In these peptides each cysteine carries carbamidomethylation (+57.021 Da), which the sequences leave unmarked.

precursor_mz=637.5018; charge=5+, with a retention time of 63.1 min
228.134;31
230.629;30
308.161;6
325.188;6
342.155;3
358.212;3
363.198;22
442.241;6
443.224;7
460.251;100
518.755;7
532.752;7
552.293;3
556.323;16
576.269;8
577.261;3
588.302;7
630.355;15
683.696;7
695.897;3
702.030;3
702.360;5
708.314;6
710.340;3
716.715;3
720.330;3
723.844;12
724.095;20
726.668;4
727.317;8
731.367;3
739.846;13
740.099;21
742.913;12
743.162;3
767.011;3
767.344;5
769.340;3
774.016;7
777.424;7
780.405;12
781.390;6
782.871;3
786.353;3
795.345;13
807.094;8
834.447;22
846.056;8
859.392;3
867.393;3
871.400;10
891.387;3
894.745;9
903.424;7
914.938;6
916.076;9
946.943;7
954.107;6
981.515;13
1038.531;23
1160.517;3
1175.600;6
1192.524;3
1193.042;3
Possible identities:
1. INPLFGHLDM(+15.99)HSGGQSGPM(+15.99)HGFGFGLPTSR [0.90]
Modified residues: oxidation on M10 and oxidation on M19
Formula: C140H207N41O41S2
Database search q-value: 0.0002
Taxon: Mus musculus
Observed mass: 3182.473 Da
Residues the ladder does not order: I1-N2, F5-H11, G13-G17, P18-M19, G25-L26, T28-R30
Ions assigned:
228.134;31 "b2"
230.629;30 "y4(2+)"
308.161;6 "b3-17"
325.188;6 "b3"
342.155;3 "internal FGH"
358.212;3 "internal PLF"
363.198;22 "y3"
442.241;6 "y4-18"
443.224;7 "y4-17"
460.251;100 "y4"
518.755;7 "unassigned"
532.752;7 "unassigned"
552.293;3 "internal PLFGH"
556.323;16 "unassigned"
576.269;8 "unassigned"
577.261;3 "unassigned"
588.302;7 "y11(2+)"
630.355;15 "y6"
683.696;7 "unassigned"
695.897;3 "unassigned"
702.030;3 "unassigned"
702.360;5 "unassigned"
708.314;6 "unassigned"
710.340;3 "y13(2+)"
716.715;3 "unassigned"
720.330;3 "unassigned"
723.844;12 "unassigned"
724.095;20 "unassigned"
726.668;4 "unassigned"
727.317;8 "unassigned"
731.367;3 "unassigned"
739.846;13 "unassigned"
740.099;21 "unassigned"
742.913;12 "unassigned"
743.162;3 "unassigned"
767.011;3 "unassigned"
767.344;5 "unassigned"
769.340;3 "unassigned"
774.016;7 "unassigned"
777.424;7 "y7"
780.405;12 "unassigned"
781.390;6 "unassigned"
782.871;3 "unassigned"
786.353;3 "unassigned"
795.345;13 "unassigned"
807.094;8 "unassigned"
834.447;22 "y8"
846.056;8 "unassigned"
859.392;3 "unassigned"
867.393;3 "unassigned"
871.400;10 "unassigned"
891.387;3 "unassigned"
894.745;9 "unassigned"
903.424;7 "y18(2+)"
914.938;6 "y19-64(2+)"
916.076;9 "y26(3+)"
946.943;7 "y19(2+)"
954.107;6 "unassigned"
981.515;13 "y9"
1038.531;23 "y10"
1160.517;3 "unassigned"
1175.600;6 "y11"
1192.524;3 "unassigned"
1193.042;3 "unassigned"

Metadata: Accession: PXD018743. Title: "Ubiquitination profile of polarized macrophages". Source species: Mus musculus. Recorded for this sample: material: macrophages; treatment: interleukin-4; extract: K-ε-GG ubiquitin remnant peptide enrichment. Digestion enzyme: trypsin. The peptide ions were fragmented by HCD; the mass spectrometer was Q Exactive.